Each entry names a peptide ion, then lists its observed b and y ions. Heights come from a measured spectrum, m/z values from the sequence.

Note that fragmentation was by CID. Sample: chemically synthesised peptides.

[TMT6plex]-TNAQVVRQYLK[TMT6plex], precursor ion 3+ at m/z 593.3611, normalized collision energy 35
188.642  5 "y1++"
331.218  17 "b1+"
376.276  89 "y1+"
445.261  26 "b2+"
468.795  17 "y5++"
489.360  88 "y2+"
499.801  50 "b7++"
516.298  25 "b3+"
518.329  15 "y6++"
563.830  9 "b8++"
567.863  8 "y7++"
631.893  25 "y8++"
644.357  100 "b4+"
645.362  93 "b9++"
652.423  78 "y3+"
667.411  15 "y9++"
701.904  55 "b10++"
724.433  40 "y10++"
743.425  90 "b5+"
780.482  81 "y4+"
842.493  43 "b6+"
936.583  3 "y5+"
998.594  3 "b7+"
1035.651  3 "y6+"
1126.653  1 "b8+"
1134.720  2 "y7+"
1262.778  1 "y8+"
1289.716  3 "b9+"
1402.800  3 "b10+"
1447.858  2 "y10+"

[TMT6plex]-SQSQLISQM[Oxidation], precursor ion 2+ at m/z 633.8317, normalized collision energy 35
294.112  4 "y2+"
381.144  59 "y3+"
445.261  2 "b2+"
494.228  9 "y4+"
532.293  2 "b3+"
607.312  6 "y5+"
660.351  6 "b4+"
735.371  1 "y6+"
773.435  14 "b5+"
822.403  1 "y7+"
886.520  100 "b6+"
973.552  12 "b7+"
1101.610  11 "b8+"

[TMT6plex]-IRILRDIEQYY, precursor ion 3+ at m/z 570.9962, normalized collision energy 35
182.081  4 "y1+"
250.181  2 "b2++"
343.254  100 "b1+"
345.145  5 "y2+"
473.203  3 "y3+"
499.355  59 "b2+"
555.371  3 "b7++"
612.439  2 "b3+"
619.893  13 "b8++"
683.922  24 "b9++"
684.867  23 "y10++"
715.330  3 "y5+"
725.523  1 "b4+"
765.454  28 "b10++"

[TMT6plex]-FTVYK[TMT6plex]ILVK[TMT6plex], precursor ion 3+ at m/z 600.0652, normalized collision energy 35
376.276  41 "y1+"
377.239  24 "b1+"
475.344  47 "y2+"
478.286  13 "b2+"
529.889  16 "y5++"
549.342  96 "b5++"
577.355  23 "b3+"
588.428  37 "y3+"
605.884  26 "b6++"
611.420  30 "y6++"
660.955  24 "y7++"
662.426  91 "b7++"
701.512  28 "y4+"
711.960  100 "b8++"
740.418  11 "b4+"
1058.770  2 "y5+"
1097.676  1 "b5+"
1210.760  2 "b6+"
1221.833  2 "y6+"
1323.844  1 "b7+"

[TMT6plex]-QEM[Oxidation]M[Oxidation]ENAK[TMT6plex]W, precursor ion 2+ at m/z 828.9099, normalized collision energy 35
358.229  25 "b1+"
438.742  1 "y5++"
487.271  46 "b2+"
562.355  23 "y2+"
633.392  18 "y3+"
634.307  14 "b3+"
650.299  6 "y8++"
726.865  100 "b8++"
747.435  48 "y4+"
781.342  37 "b4+"
876.478  11 "y5+"
910.385  21 "b5+"
1023.513  11 "y6+"
1024.428  10 "b6+"
1095.465  11 "b7+"
1170.548  17 "y7+"
1299.591  15 "y8+"

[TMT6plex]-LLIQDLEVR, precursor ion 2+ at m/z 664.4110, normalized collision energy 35
274.187  24 "y2+"
316.174  1 "y5++"
343.254  24 "b1+"
403.230  2 "y3+"
456.338  28 "b2+"
516.314  93 "y4+"
569.422  22 "b3+"
631.341  7 "y5+"
697.481  11 "b4+"
759.400  10 "y6+"
812.508  100 "b5+"
872.484  22 "y7+"
925.592  10 "b6+"
985.568  31 "y8+"
1054.635  38 "b7+"
1153.703  14 "b8+"

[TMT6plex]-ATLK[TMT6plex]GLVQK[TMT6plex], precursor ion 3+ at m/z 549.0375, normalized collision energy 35
188.642  3 "y1++"
301.207  19 "b1+"
302.205  3 "y3++"
358.747  1 "y4++"
376.276  37 "y1+"
402.255  13 "b2+"
436.802  50 "b4++"
465.313  32 "b5++"
504.334  61 "y2+"
515.339  10 "b3+"
521.855  100 "b6++"
565.887  22 "y6++"
571.389  98 "b7++"
603.403  58 "y3+"
622.429  30 "y7++"
635.418  53 "b8++"
672.953  83 "y8++"
716.487  14 "y4+"
773.508  37 "y5+"
872.597  3 "b4+"
929.618  2 "b5+"
1042.703  4 "b6+"
1130.766  2 "y6+"
1141.771  6 "b7+"